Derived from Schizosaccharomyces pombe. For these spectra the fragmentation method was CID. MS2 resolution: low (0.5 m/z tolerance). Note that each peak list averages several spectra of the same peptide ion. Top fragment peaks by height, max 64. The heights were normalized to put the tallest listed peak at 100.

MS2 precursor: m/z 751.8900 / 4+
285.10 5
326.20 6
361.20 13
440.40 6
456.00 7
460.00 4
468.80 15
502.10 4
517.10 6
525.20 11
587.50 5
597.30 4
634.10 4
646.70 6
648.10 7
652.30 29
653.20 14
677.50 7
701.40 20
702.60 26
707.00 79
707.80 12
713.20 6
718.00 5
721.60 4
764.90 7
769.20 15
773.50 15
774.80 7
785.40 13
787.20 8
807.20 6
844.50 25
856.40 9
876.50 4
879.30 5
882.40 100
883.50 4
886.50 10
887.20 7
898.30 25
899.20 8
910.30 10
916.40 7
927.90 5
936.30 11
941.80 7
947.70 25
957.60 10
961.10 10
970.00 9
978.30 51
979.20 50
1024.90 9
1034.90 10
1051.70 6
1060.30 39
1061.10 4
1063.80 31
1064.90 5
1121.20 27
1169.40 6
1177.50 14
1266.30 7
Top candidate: HASC(+57.02)PVINGLC(+57.02)DTFHPLQALADLLTIK (very high)
Modified residues: carbamidomethylation on C4 and carbamidomethylation on C11 | Formula: C133H214N36O39S2 | Calculated monoisotopic mass: 3003.5310 Da | Matched intensity: 59% | Backbone bonds with an ion: 10 of 26 | Protein match: Ornithine carbamoyltransferase, mitochondrial (arg3, P31317) | Protein's organism: Schizosaccharomyces pombe | Order not shown by the fragments: H1-V6, I7-N8, C11-Q18, T25-K27
Assigned peaks:
361.20,y(3)
440.40,b(8)^2
468.80,b(9)^2
525.20,a(5) or b(10)^2
587.50,y(5)
652.30,b(6)
653.20,b(6) iso1
702.60,y(6)
707.00,b(19)^3
773.50,y(7)
785.40,y(21)^3
844.50,b(23)^3 or y(23)-H2O^3
879.30,b(8)
882.40,b(24)^3
886.50,y(8)
936.30,b(9)
957.60,y(9)
970.00,y(17)-NH3^2 or y(17)-H2O^2
978.30,y(17)^2
1024.90,b(18)^2
1034.90,y(18)^2
1060.30,b(19)^2
1063.80,y(19)^2
1177.50,y(21)^2